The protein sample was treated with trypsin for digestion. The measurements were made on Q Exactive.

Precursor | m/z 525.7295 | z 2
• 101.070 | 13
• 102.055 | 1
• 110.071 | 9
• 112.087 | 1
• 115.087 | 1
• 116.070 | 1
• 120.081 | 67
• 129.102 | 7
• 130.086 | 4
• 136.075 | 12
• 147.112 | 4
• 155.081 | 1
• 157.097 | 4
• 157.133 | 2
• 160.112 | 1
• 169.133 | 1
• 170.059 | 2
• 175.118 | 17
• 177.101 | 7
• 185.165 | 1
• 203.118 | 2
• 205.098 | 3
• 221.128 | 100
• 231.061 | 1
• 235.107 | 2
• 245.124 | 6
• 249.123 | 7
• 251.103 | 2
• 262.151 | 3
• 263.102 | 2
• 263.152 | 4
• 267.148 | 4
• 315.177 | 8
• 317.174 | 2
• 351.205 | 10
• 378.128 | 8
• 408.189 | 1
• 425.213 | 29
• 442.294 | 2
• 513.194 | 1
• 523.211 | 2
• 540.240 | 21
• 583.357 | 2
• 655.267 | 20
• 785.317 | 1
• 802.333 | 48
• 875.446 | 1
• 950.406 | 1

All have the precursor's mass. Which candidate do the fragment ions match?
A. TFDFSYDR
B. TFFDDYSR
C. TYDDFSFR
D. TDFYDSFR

B
Matches (b and y ions) = 4 for A, 7 for B, 1 for C and 1 for D.

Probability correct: 0.99
Fragment assignments:
175.118: y1+
262.151: y2+
425.213: y3+
540.240: y4+
655.267: y5+
802.333: y6+
249.123: b2+
245.124: y2-NH3+
408.189: y3-NH3+
523.211: y4-NH3+
221.128: a2+
231.061: DD internal
235.107: FD-CO internal
251.103: YS internal
263.102: FD internal
378.128: FDD internal
112.087: imm(R-NH3)
120.081: imm(F)
136.075: imm(Y)